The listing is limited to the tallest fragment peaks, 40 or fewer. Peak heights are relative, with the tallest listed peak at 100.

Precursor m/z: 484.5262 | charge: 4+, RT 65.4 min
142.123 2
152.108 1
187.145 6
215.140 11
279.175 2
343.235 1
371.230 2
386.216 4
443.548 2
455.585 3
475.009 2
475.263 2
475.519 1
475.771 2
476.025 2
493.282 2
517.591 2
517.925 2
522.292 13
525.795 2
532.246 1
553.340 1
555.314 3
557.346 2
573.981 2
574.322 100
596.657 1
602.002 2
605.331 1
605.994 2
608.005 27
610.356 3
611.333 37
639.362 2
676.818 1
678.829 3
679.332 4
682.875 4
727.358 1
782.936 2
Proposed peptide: LTGVSISQVNHNKPLRTA - 0.99
Modifications: none | Share of listed intensity explained: 69% | Bonds covered: 9 of 17 | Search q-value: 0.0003 | Protein match: Flotillin-1 (Flot1, O08917) | Measured neutral mass: 1934.076 Da
Interpreted peaks: 557.346 -> y5 | 279.175 -> y5^2 | 525.795 -> y9^2 | 639.362 -> y11^2 | 682.875 -> y12^2 | 455.585 -> y12^3 | 493.282 -> y13^3 | 782.936 -> y14^2 | 522.292 -> y14^3 | 555.314 -> y15^3 | 574.322 -> y16^3 | 608.005 -> y17^3 | 215.140 -> b2 | 371.230 -> b4 | 553.340 -> b6-18 | 187.145 -> a2 | 343.235 -> a4

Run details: The sample originates from Mus musculus. Proteins were subjected to digestion with trypsin. Note that the data were acquired on LTQ Orbitrap Elite with CID fragmentation.